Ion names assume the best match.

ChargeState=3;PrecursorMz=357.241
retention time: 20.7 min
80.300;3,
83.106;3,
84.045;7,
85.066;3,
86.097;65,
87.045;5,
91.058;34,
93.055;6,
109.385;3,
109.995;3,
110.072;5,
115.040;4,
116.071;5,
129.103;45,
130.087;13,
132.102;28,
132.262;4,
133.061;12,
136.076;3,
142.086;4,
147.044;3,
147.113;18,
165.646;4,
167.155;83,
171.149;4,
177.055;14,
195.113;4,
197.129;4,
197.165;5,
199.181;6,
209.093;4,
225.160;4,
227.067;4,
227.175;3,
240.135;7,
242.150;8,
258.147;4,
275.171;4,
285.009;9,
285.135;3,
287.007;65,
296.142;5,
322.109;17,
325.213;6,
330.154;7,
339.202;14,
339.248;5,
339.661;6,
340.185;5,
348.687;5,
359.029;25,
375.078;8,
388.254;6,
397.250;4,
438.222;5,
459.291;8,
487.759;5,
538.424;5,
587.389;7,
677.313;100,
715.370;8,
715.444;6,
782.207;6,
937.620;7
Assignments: Q-17 immonium at 84.045, L/I immonium at 86.097, y1-18 at 129.103, y1-17 at 130.087, y1 at 147.113, b2-17 at 225.160, y2-17 at 258.147, y2 at 275.171, y3 at 388.254, y4 at 459.291, y5 at 587.389, y6 at 715.444
Hits: {"KIIQKALQK": "very strong"}
Mods: none; Monoisotopic mass: 1068.7019 Da; Explained intensity: 24%; Backbone bonds with an ion: 6 of 8; Protein: Calpain-2 catalytic subunit (CAPN2, P17655); Location: 226-234; Neutral mass: 1068.701 Da; Order not shown by the fragments: K1-I3

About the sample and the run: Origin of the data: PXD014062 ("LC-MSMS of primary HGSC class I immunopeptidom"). The sample originates from Homo sapiens. Tumor homogenized in CHAPS lysis buffer; MHC class I peptides immunoprecipitated with W6/32 antibody beads, dried; nano-LC C18 56-min gradient on Q Exactive HF, data-dependent top-20 MS/MS. Recorded for this sample: material: ovarian tumor tissue; clinical group: high-grade serous ovarian carcinoma; extract: MHC class I immunoprecipitated peptides (W6/32). There was no protease digestion in this experiment. Acquisition was done on Q Exactive HF.